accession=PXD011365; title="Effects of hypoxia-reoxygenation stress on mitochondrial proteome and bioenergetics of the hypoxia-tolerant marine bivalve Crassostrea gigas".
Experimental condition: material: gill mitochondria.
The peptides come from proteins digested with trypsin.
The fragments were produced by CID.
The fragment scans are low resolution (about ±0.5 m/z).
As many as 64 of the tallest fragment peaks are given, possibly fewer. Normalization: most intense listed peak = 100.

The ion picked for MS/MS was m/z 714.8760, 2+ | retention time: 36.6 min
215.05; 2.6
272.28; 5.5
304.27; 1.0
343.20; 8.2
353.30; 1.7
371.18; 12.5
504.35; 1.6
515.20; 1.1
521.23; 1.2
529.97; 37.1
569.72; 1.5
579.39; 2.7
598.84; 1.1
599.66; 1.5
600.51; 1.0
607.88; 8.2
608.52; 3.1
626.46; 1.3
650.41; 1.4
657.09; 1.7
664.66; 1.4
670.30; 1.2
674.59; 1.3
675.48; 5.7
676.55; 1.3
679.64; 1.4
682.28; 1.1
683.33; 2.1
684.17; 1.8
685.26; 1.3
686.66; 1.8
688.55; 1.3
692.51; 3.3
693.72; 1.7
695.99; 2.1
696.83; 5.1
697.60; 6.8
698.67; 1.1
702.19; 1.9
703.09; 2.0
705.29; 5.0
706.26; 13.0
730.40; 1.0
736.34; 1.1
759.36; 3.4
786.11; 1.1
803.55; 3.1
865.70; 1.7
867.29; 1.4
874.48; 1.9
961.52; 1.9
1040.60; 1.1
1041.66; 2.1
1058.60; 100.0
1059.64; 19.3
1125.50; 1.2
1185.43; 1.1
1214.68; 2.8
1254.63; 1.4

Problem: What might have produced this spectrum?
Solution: {"TLGVPSAQGNSIER": 0.99}

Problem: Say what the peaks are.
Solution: 675.48 y6; 803.55 y7; 1058.60 y10; 529.97 y10^2; 579.39 y11^2; 1214.68 y12; 607.88 y12^2; 215.05 b2; 272.28 b3; 371.18 b4; 1041.66 y10-17; 608.52 b7-18; 343.20 a4; 706.26 parent-18^2; 676.55 y6+i; 1059.64 y10+i

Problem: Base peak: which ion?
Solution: That's y10 at m/z 1058.60, in other words the last 10 residues (PSAQGNSIER), charge 1+.